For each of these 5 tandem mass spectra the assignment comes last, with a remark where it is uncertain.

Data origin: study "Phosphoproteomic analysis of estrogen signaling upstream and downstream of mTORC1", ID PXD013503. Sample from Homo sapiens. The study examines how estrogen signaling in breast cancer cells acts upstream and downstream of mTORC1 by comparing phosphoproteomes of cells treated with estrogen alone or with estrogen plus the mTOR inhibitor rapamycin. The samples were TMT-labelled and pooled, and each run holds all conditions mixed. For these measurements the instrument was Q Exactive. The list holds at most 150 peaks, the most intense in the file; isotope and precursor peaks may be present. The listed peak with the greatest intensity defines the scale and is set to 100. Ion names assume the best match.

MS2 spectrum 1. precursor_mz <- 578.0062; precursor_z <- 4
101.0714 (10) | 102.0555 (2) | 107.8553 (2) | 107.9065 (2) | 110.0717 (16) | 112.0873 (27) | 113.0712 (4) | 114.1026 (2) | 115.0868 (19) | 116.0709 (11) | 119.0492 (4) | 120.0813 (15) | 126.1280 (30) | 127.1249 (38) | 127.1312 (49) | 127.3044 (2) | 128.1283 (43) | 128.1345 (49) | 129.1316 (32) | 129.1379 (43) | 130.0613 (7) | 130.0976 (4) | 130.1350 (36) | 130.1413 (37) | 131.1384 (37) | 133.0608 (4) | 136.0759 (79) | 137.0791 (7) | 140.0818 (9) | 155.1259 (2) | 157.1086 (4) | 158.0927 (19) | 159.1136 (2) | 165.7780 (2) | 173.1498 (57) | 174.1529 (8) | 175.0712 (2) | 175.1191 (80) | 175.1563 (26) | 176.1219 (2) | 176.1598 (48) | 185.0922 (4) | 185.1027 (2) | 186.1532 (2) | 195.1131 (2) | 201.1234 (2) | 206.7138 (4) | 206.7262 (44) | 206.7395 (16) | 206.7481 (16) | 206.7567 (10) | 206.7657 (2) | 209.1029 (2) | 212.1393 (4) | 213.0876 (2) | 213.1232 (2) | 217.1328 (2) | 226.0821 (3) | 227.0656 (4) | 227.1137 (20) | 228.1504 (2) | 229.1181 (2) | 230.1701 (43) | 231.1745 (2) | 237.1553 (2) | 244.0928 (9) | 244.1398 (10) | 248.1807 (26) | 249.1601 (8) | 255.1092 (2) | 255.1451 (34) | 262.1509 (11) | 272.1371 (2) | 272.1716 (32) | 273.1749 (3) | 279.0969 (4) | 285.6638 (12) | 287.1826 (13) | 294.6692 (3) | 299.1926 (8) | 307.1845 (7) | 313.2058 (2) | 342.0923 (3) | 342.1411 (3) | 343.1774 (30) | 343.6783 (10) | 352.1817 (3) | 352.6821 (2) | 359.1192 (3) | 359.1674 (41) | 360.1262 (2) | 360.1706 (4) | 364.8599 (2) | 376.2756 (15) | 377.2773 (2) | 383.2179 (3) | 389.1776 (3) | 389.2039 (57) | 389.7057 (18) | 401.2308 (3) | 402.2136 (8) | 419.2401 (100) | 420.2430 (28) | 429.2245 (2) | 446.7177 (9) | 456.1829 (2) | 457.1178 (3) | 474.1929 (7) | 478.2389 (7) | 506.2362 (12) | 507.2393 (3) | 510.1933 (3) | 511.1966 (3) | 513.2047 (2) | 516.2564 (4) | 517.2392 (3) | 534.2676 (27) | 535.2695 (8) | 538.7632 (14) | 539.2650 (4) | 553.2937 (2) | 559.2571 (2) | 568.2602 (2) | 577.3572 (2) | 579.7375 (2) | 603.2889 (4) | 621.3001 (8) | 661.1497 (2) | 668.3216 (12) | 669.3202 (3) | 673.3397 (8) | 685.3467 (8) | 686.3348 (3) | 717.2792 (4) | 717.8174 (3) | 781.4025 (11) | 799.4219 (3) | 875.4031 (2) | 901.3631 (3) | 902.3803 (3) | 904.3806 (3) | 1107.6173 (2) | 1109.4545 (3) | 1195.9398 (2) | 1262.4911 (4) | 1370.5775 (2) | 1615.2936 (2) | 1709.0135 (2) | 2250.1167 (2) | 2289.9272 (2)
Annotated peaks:
* 101.0714 = imm(Q)
* 112.0873 = imm(R-NH3)
* 120.0813 = imm(F)
* 126.1280 = reporter ion
* 127.1249 = reporter ion
* 127.1312 = reporter ion
* 128.1283 = reporter ion
* 128.1345 = reporter ion
* 129.1316 = reporter ion
* 129.1379 = reporter ion
* 130.1350 = reporter ion
* 130.1413 = reporter ion
* 131.1384 = reporter ion
* 136.0759 = imm(Y)
* 137.0791 = imm(Y) 13C
* 157.1086 = y1-H2O
* 158.0927 = y1-NH3
* 175.1191 = y1
* 176.1219 = y1 13C
* 201.1234 = internal-DL-CO
* 228.1504 = b2-H3PO4^2
* 229.1181 = internal-DL
* 230.1701 = cleaved tag
* 231.1745 = cleaved tag 13C
* 244.0928 = internal-DQ
* 244.1398 = internal-SR
* 255.1451 = y2-NH3
* 272.1371 = internal-RD
* 272.1716 = y2
* 273.1749 = y2 13C
* 279.0969 = internal-YD
* 285.6638 = b3-H3PO4^2
* 343.1774 = b4-H3PO4^2
* 343.6783 = b4-H3PO4^2 13C
* 359.1192 = internal-DQD
* 359.1674 = internal-DSR
* 360.1706 = internal-DSR 13C
* 389.2039 = y6^2
* 389.7057 = y6^2 13C
* 401.2308 = y3-H2O
* 402.2136 = y3-NH3
* 419.2401 = y3
* 420.2430 = y3 13C
* 446.7177 = y7^2
* 474.1929 = internal-DDSR
* 506.2362 = internal-SRDF
* 507.2393 = internal-SRDF 13C
* 516.2564 = y4-H2O
* 517.2392 = y4-NH3
* 534.2676 = y4
* 535.2695 = y4 13C
* 538.7632 = b7-H3PO4^2
* 539.2650 = b7-H3PO4^2 13C
* 559.2571 = y9-H2O^2
* 568.2602 = y9^2
* 673.3397 = y5-NH3
* 685.3467 = b4-H3PO4
* 717.8174 = b10-H3PO4^2
* 875.4031 = y7-NH3
Plausible peptides:
1) [TMT6plex]-S[Phospho]RDDLYDQDDSRDFPR (secure, 99%)

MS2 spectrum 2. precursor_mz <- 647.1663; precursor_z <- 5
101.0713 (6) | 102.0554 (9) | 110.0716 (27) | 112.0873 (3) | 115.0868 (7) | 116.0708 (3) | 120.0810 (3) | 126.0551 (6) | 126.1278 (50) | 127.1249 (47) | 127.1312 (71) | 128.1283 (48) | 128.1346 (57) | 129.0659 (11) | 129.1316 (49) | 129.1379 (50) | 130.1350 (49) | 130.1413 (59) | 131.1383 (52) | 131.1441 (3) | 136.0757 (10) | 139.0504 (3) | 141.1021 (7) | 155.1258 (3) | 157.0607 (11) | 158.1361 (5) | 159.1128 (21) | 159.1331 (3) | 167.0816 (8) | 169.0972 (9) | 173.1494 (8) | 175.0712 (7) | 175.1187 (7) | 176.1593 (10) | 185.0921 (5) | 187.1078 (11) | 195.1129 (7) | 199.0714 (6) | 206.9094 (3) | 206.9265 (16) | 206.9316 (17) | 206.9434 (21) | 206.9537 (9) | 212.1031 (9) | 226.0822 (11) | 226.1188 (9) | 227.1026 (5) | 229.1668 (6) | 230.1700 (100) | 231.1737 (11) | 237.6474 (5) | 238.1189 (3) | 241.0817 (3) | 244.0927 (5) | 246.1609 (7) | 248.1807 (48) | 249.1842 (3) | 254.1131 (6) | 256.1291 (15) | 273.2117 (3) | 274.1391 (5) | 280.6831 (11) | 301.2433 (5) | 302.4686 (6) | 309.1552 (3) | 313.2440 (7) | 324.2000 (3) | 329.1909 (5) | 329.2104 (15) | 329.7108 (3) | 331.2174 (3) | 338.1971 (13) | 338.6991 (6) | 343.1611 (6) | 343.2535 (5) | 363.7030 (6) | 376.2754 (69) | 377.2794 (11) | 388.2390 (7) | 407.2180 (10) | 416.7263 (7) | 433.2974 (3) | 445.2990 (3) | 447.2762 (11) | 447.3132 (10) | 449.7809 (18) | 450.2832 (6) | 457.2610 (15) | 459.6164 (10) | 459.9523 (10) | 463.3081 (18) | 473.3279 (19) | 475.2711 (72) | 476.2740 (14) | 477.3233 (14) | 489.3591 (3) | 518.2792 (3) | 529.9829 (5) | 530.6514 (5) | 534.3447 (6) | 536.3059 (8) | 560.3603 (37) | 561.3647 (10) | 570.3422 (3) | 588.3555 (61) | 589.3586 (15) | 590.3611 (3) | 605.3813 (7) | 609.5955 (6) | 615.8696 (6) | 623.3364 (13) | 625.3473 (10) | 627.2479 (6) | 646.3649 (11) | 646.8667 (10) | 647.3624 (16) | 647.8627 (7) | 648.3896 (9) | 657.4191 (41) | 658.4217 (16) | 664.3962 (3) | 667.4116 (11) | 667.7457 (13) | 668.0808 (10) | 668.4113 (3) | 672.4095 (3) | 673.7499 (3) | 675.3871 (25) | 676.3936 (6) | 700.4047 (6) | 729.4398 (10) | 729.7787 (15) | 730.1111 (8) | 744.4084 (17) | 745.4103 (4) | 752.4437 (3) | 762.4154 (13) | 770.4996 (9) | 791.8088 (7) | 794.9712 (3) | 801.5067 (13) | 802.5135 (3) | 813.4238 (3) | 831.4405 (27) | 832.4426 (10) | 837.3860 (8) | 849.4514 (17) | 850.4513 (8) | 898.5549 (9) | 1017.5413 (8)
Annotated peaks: none
Plausible peptides: not identified

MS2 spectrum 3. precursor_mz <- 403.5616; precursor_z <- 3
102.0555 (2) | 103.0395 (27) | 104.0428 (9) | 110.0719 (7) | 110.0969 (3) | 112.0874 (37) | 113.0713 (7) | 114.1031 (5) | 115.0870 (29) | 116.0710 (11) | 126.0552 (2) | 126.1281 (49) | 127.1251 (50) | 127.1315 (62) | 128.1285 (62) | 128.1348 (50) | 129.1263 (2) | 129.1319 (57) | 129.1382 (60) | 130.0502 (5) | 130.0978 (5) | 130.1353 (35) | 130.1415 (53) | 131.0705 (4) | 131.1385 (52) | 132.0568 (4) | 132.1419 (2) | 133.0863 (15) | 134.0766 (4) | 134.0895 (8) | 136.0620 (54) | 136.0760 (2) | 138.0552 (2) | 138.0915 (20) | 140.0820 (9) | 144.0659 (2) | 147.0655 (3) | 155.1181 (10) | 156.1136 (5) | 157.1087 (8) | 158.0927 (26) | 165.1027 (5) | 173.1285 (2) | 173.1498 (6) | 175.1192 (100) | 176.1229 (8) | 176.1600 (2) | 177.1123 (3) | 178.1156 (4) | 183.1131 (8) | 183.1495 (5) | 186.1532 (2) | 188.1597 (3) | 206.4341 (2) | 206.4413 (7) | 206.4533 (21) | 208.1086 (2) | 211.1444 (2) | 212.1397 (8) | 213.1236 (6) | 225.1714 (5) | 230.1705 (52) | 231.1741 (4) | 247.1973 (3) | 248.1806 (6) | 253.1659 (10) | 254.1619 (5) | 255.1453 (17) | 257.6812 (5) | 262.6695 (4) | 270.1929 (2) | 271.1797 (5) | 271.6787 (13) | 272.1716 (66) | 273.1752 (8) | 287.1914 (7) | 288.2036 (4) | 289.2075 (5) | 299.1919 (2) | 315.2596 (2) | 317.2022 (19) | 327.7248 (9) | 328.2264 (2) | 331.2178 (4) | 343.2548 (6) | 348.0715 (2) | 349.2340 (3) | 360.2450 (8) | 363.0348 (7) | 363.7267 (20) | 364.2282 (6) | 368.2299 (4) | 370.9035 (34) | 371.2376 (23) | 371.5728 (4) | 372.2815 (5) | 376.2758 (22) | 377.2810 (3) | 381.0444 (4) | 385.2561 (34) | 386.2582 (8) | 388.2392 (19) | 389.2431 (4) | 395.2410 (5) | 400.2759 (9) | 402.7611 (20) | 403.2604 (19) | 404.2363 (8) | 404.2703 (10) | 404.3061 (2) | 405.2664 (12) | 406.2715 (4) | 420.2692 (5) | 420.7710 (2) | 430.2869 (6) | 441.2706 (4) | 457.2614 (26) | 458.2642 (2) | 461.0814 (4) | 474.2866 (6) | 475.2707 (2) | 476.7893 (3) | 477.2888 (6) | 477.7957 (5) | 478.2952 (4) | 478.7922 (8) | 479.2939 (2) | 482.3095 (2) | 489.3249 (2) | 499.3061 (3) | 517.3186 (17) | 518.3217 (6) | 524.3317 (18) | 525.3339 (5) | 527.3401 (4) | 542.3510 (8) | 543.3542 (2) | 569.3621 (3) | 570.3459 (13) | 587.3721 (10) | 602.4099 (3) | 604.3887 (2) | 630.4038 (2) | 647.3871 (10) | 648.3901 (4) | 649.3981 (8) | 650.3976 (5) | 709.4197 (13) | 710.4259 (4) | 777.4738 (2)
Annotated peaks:
* 112.0874 = imm(R-NH3)
* 126.1281 = reporter ion
* 127.1251 = reporter ion
* 127.1315 = reporter ion
* 128.1285 = reporter ion
* 128.1348 = reporter ion
* 129.1263 = reporter ion
* 129.1319 = reporter ion
* 129.1382 = reporter ion
* 130.1353 = reporter ion
* 130.1415 = reporter ion
* 131.1385 = reporter ion
* 132.1419 = reporter ion 13C
* 157.1087 = y1-H2O
* 158.0927 = y1-NH3
* 175.1192 = y1
* 176.1229 = y1 13C
* 230.1705 = cleaved tag
* 231.1741 = cleaved tag 13C
* 254.1619 = y2-H2O
* 255.1453 = y2-NH3
* 262.6695 = y4-NH3^2
* 271.1797 = y4^2
* 272.1716 = y2
* 273.1752 = y2 13C
* 289.2075 = a1
* 317.2022 = b1
* 327.7248 = y5^2
* 328.2264 = y5^2 13C
* 360.2450 = a2
* 363.7267 = b5-H3PO4^2
* 364.2282 = b5-H3PO4^2 13C
* 368.2299 = y3-NH3
* 370.9035 = precursor-H3PO4^3
* 371.2376 = precursor-H3PO4^3 13C
* 371.5728 = precursor-H3PO4^3 13C2
* 385.2561 = y3
* 386.2582 = y3 13C
* 388.2392 = b2
* 389.2431 = b2 13C
* 420.2692 = b6-H3PO4^2
* 420.7710 = b6-H3PO4^2 13C
* 457.2614 = b3-H3PO4
* 458.2642 = b3-H3PO4 13C
* 524.3317 = y4-NH3
* 525.3339 = y4-NH3 13C
* 570.3459 = b4-H3PO4
Plausible peptides:
1) [TMT6plex]-SAS[Phospho]IRIPR (secure, 98%)

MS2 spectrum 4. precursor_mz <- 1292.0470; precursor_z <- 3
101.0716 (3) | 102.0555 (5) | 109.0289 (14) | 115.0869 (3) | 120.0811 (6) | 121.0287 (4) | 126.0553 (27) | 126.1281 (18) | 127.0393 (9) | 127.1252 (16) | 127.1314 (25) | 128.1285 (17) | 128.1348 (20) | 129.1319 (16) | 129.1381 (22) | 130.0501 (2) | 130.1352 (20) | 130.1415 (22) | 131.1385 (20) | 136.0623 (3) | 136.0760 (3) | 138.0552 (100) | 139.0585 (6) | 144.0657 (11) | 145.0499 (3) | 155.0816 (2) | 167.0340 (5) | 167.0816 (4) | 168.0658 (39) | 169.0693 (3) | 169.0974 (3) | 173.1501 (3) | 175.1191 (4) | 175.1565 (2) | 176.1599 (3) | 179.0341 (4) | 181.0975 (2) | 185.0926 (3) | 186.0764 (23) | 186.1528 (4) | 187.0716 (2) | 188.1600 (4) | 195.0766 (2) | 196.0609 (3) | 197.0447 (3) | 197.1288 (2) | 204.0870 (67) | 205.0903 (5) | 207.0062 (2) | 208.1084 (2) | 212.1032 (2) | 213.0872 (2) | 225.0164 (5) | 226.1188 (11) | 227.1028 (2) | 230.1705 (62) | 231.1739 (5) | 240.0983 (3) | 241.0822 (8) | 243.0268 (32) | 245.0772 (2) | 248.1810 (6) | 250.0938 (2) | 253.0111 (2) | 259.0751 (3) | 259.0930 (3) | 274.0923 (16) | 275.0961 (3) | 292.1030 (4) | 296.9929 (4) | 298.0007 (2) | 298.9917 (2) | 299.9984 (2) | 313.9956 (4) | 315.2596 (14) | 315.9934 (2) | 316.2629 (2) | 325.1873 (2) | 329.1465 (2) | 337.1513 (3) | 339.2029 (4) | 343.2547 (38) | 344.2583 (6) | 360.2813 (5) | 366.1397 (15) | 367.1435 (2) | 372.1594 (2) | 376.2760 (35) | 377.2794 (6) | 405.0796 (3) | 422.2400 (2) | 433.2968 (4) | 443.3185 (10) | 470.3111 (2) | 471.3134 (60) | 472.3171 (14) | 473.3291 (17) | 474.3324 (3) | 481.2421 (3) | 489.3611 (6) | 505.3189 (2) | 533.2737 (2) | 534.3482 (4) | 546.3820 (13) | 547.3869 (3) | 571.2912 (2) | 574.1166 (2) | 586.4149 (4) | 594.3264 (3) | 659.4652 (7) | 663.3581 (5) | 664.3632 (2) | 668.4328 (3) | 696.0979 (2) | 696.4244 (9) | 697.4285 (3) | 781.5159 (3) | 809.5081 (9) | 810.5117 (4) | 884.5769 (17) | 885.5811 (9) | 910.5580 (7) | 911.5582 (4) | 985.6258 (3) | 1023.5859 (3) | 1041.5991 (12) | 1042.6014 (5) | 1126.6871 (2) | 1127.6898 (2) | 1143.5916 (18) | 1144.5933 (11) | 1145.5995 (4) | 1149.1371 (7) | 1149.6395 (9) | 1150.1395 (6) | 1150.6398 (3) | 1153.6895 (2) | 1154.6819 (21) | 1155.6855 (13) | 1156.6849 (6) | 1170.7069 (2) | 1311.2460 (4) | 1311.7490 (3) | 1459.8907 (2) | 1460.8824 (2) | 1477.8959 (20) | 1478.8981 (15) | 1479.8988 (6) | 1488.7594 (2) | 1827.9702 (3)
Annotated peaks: none
Plausible peptides: unknown

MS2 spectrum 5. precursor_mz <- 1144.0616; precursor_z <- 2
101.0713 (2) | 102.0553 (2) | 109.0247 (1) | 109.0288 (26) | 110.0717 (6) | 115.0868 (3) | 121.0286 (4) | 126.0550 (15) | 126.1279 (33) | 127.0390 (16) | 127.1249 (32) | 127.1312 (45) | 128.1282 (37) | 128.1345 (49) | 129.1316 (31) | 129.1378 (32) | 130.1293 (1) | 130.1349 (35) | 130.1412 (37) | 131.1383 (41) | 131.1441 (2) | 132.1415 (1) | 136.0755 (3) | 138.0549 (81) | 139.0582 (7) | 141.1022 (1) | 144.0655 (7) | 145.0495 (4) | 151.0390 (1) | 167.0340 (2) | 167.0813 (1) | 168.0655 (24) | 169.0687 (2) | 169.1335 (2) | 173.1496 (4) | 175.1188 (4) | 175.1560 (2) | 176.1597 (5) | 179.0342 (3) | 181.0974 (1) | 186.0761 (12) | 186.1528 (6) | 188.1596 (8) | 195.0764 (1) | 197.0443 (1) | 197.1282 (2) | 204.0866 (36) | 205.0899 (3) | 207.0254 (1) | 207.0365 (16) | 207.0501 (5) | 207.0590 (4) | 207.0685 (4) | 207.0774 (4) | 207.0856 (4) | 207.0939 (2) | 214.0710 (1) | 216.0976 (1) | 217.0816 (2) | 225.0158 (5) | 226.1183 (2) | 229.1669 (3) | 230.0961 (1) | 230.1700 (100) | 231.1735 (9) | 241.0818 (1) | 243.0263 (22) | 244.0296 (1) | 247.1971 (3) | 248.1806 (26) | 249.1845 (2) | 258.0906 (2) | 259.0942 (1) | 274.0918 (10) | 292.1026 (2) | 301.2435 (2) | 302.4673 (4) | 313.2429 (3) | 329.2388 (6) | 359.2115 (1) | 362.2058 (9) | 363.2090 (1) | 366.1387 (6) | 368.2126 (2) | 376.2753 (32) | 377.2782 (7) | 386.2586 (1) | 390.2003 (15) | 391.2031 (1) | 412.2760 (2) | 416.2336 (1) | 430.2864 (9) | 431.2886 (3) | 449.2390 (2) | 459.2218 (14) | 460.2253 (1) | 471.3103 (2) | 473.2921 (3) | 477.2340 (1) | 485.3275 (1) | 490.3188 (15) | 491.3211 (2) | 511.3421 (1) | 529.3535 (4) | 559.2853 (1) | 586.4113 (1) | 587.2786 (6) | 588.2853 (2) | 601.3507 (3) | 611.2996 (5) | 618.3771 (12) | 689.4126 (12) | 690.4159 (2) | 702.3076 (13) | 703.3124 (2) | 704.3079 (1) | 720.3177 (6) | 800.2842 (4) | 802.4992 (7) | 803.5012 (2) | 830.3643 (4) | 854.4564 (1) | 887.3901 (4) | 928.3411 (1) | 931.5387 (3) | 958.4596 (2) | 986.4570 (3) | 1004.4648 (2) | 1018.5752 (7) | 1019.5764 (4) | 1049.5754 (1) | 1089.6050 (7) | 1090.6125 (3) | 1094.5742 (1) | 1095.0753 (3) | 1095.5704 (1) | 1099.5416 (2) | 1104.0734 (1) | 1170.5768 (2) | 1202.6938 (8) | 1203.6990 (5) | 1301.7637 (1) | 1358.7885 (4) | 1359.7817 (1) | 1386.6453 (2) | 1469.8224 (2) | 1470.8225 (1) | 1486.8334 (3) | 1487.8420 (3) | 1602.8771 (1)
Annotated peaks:
* 101.0713 = imm(Q)
* 102.0553 = imm(E)
* 126.1279 = reporter ion
* 127.1249 = reporter ion
* 127.1312 = reporter ion
* 128.1282 = reporter ion
* 128.1345 = reporter ion
* 129.1316 = reporter ion
* 129.1378 = reporter ion
* 130.1293 = reporter ion
* 130.1349 = reporter ion
* 130.1412 = reporter ion
* 131.1383 = reporter ion
* 131.1441 = reporter ion
* 132.1415 = reporter ion 13C
* 230.1700 = cleaved tag
* 231.1735 = cleaved tag 13C
* 362.2058 = a1
* 363.2090 = a1 13C
* 376.2753 = y1
* 377.2782 = y1 13C
* 390.2003 = b1
* 391.2031 = b1 13C
* 459.2218 = b2-H3PO4
* 460.2253 = b2-H3PO4 13C
* 473.2921 = y2-NH3
* 490.3188 = y2
* 491.3211 = y2 13C
* 587.2786 = b3-H3PO4
* 588.2853 = b3-H3PO4 13C
* 601.3507 = y3-NH3
* 618.3771 = y3
* 689.4126 = y4
* 690.4159 = y4 13C
* 702.3076 = b4-H3PO4
* 703.3124 = b4-H3PO4 13C
* 704.3079 = b4-H3PO4 13C2
* 800.2842 = b4
* 802.4992 = y5
* 803.5012 = y5 13C
* 830.3643 = b5-H3PO4
* 887.3901 = b6-H3PO4
* 928.3411 = b5
* 931.5387 = y6
* 986.4570 = b7-H3PO4
* 1018.5752 = y7
* 1019.5764 = y7 13C
* 1089.6050 = y8
* 1090.6125 = y8 13C
* 1094.5742 = precursor-H3PO4^2
* 1095.0753 = precursor-H3PO4^2 13C
* 1095.5704 = precursor-H3PO4^2 13C2
* 1099.5416 = b8-H3PO4
* 1170.5768 = b9-H3PO4
* 1202.6938 = y9
* 1203.6990 = y9 13C
* 1301.7637 = y10
* 1358.7885 = y11
* 1359.7817 = y11 13C
* 1386.6453 = b11-H3PO4
* 1469.8224 = y12-NH3
* 1470.8225 = y12-NH3 13C
* 1486.8334 = y12
* 1487.8420 = y12 13C
Plausible peptides:
1) [TMT6plex]-C[Carbamidomethyl]S[Phospho]QDQGVLASELAQNK[TMT6plex] as its M+1 isotope (secure, 99%)